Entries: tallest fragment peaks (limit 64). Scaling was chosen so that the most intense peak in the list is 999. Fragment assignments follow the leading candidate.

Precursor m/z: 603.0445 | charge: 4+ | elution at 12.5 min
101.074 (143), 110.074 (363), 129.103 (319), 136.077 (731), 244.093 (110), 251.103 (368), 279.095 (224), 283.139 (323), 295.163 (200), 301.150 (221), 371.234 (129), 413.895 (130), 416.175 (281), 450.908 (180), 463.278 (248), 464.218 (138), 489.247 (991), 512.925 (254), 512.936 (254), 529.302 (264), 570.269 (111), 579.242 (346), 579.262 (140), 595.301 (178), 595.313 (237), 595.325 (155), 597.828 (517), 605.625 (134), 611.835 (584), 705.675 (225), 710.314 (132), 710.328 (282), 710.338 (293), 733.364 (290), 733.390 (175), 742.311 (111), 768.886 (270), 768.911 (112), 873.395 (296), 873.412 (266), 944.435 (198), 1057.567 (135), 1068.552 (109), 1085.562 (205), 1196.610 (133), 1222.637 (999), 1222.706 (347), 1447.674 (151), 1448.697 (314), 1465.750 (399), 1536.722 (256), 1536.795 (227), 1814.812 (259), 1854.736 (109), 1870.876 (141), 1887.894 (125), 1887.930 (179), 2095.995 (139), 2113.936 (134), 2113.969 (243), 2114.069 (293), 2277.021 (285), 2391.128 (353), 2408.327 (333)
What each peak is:
110.07 Imm-H
136.08 Imm-Y
295.16 y2
301.15 DGK internal
416.18 DGKD internal
489.25 b13+++
512.93 b14+++
595.31 y5
605.63 b16+++
705.68 b19+++
710.34 y6
733.36 b13++
768.89 b14++
873.40 y7
944.44 y8
1448.70 b13-NH3
1465.75 b13
1536.80 b14
Putative IDs:
#1 GPDGRLLRGHDQYAYDGKDYI (prob. 90%)
Mods: none | Monoisotopic mass: 2408.1509 Da | Precursor error: -0.8 ppm | Precursor neutral mass: 2408.149 Da | Residues whose order the peaks leave open: G1-Y13, G17-D19, Y20-I21

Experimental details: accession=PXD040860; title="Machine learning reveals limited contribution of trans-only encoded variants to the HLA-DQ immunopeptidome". The origin of the sample is Homo sapiens. Experimental condition: run type: fraction series; strain: IHW09004; material: HLA-homozygous B lymphoblastoid cells; medium: RPMI with 15% fetal bovine serum and sodium pyruvate; extract: HLA-DQ-bound peptides (SPVL3 antibody affinity eluate); fraction: RP-HPLC fraction 20. No protease was used to prepare these peptides. Spectra from TripleTOF 5600.